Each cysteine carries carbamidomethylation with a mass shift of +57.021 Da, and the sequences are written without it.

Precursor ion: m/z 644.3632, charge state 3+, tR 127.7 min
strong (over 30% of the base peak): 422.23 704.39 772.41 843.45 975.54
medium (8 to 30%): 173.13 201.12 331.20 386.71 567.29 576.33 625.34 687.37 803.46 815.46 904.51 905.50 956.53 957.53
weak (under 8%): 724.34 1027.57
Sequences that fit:
- RPIYAGNAIATVQSSAAIK (0.70)
- RPIYAGNAIATVQSTAAVK (0.20)
The evidence is split between these peptides.
Neutral mass: 1930.068 Da
Matched peaks (first sequence): 173.13: internal-TV-CO; 201.12: internal-TV; 386.71: b7++; 422.23: b8++; 576.33: y6+; 687.37: y7-NH3+; 704.39: y7+; 772.41: b7+; 803.46: y8+; 843.45: b8+; 904.51: y9+; 956.53: b9+; 957.53: y10-H2O+; 975.54: y10+; 1027.57: b10+

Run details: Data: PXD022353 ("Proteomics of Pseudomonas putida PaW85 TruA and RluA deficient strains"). The sample derives from Pseudomonas putida KT2440. Recorded for this sample: strain: PaW85 (KT2440 isogenic); material: whole cells; genotype: wild type; medium: M9 glucose + casamino acids; time: mid-log phase. Proteolytic enzyme: trypsin. Recorded on LTQ Orbitrap XL.